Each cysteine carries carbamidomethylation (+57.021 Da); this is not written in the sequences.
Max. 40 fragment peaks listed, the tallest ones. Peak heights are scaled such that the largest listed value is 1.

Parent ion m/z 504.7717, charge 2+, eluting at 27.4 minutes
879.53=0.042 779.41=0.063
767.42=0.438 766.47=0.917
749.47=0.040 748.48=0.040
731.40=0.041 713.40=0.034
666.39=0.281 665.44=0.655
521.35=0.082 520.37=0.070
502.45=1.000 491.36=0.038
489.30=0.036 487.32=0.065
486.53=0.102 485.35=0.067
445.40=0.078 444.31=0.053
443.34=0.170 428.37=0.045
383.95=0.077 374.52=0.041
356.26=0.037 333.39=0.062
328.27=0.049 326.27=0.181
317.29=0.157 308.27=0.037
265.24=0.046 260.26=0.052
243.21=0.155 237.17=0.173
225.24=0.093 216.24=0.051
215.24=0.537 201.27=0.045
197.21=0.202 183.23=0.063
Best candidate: ELTYGQGIK (very high, 99%)
Formula: C45H73N11O15; Mass error: +0.1 ppm; Share of listed intensity explained: 77%; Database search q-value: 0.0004; Neutral mass: 1007.529 Da; Stretches of unproven order: I8-K9
Annotated peaks: 215.24 = a2+, 225.24 = b2-H2O+, 243.21 = b2+, 260.26 = y2+, 317.29 = y3+, 326.27 = b3-H2O+, 333.39 = y6++, 383.95 = y7++, 428.37 = y4-NH3+, 445.40 = y4+, 485.35 = y5-NH3+, 489.30 = b4-H2O+, 502.45 = y5+, 665.44 = y6+, 666.39 = y6+ iso1, 731.40 = b7-H2O+, 748.48 = y7-H2O+, 766.47 = y7+, 767.42 = y7+ iso1, 879.53 = y8+

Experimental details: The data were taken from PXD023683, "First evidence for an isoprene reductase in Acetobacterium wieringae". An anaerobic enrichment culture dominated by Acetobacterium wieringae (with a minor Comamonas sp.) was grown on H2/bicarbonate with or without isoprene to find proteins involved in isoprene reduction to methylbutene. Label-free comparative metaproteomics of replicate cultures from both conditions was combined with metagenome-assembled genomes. Conditions of this sample: organism: enrichment culture (Acetobacterium wieringae and Comamonas sp.); material: cells; medium: H2/bicarbonate minimal medium; treatment: isoprene; time: 10 days. For digestion, trypsin was used. Mass spectrometer: Orbitrap Fusion Lumos. Fragmentation method: HCD. Fragments were measured at unit resolution, so match them within 0.5 m/z.